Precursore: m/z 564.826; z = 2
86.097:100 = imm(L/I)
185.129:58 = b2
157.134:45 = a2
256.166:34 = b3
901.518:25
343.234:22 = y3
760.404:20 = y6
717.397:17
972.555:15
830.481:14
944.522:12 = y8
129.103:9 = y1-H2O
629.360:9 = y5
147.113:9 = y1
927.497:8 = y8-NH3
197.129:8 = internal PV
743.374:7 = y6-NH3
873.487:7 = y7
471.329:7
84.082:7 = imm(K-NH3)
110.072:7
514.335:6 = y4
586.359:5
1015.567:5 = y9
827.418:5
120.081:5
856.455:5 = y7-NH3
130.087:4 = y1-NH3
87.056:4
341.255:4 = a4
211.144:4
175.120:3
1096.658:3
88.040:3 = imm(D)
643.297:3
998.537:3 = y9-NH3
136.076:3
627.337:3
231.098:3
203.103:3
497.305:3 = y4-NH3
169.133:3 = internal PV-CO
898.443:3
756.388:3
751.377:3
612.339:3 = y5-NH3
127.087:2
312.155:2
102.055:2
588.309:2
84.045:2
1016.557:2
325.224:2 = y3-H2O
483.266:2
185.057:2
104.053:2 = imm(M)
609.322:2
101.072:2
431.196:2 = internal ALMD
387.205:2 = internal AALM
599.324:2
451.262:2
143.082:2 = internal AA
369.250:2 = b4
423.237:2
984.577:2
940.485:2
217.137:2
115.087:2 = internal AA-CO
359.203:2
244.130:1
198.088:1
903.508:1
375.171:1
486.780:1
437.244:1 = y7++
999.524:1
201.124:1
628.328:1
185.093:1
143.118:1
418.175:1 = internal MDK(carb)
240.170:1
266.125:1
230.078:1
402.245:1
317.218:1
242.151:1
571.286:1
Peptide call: IAALMDK(carb)PVK - 0.90
Theoretical neutral mass: 1127.6373 Da | Backbone bonds with an ion: 8 of 9 | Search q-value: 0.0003 | Order not shown by the fragments: P8-V9

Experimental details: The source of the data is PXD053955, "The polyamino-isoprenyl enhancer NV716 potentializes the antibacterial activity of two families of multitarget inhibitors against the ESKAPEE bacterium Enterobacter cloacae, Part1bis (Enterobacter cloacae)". Sample: Enterobacter cloacae. Recorded for this sample: strain: ATCC 23355; material: cell lysate; extract: streptavidin enrichment of click-labelled proteins. The digest was prepared with trypsin. For these measurements the instrument was Q Exactive Plus. Charge deconvolution was applied to those fragments whose charge was readable.